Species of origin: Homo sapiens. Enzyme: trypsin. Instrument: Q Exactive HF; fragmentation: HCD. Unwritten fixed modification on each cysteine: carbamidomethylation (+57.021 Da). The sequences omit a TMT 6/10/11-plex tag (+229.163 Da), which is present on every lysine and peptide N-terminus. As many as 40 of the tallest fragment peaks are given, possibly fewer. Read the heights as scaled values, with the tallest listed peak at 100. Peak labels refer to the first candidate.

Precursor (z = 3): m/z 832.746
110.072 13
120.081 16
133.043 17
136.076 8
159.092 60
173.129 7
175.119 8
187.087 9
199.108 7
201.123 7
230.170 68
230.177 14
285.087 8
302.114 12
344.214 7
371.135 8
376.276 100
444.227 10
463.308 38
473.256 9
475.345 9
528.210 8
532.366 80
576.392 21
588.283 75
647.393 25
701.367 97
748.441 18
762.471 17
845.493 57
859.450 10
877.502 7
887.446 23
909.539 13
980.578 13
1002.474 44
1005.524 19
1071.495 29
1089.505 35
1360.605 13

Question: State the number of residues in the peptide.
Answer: 18 residues long.

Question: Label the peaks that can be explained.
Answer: 376.276: y1 +K, 475.345: y2 +V, 532.366: y3 +G, 647.393: y4 +D, 748.441: y5 +T, 845.493: y6 +P, 1005.524: y7 +C, 344.214: b1 +N, 473.256: b2 +E, 588.283: b3 +D, 701.367: b4 +L, 887.446: b5 +W, 1002.474: b6 +D, 1089.505: b7 +S, 1071.495: b7-H2O, 1360.605: b10-H2O, 859.450: a5, 173.129: SI-CO internal, 199.108: PT internal, 201.123: SI internal, 302.114: WD internal, 133.043: C(cam) immonium, 159.092: W immonium, 230.170: whole tag

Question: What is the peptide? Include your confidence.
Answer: NEDLWDSMASICPTDGVK
ID confidence: high
Could also be: -

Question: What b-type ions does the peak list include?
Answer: b1, b2, b3, b4, b5, b6 and b7.

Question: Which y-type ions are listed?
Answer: y1, y2, y3, y4, y5, y6 and y7.

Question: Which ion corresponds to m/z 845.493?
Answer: The ion y6 gives the peak at m/z 845.493; it corresponds to the last 6 residues (PTDGVK), charge 1+.

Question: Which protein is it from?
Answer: Endoplasmic reticulum aminopeptidase 1 (ERAP1, Q9NZ08), residues 475 to 492.